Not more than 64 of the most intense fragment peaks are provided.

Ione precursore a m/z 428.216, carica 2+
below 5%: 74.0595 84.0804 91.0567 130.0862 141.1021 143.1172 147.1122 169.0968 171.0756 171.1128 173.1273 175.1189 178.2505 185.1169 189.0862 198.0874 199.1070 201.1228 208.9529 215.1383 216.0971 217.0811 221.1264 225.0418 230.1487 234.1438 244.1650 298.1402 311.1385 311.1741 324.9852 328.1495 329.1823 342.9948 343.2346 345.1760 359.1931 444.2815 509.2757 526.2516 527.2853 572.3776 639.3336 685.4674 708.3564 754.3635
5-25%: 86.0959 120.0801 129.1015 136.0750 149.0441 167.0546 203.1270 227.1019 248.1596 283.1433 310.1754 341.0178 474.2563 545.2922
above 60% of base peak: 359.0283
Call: FYAPETK - 0.99
Modified residues: none | Elemental formula: C41H58N8O12 | Calculated monoisotopic mass: 854.4174 Da | Cleavages seen: 5 of 6 | Observed mass: 854.417 Da
Assignments: 74.0595 = imm. T, 84.0804 = imm. K-NH3, 120.0801 = imm. F, 129.1015 = y1-H2O, 130.0862 = y1-NH3, 136.0750 = imm. Y, 147.1122 = y1, 230.1487 = y2-H2O, 248.1596 = y2, 283.1433 = a2, 298.1402 = internal APE, 311.1385 = b2, 328.1495 = internal PET, 359.1931 = y3-H2O, 474.2563 = y4, 527.2853 = y5-H2O, 545.2922 = y5, 708.3564 = y6

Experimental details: Sample conditions: organism: Saccharomyces cerevisiae. Peptides were produced with trypsin as the protease. Fragmentation was done with HCD.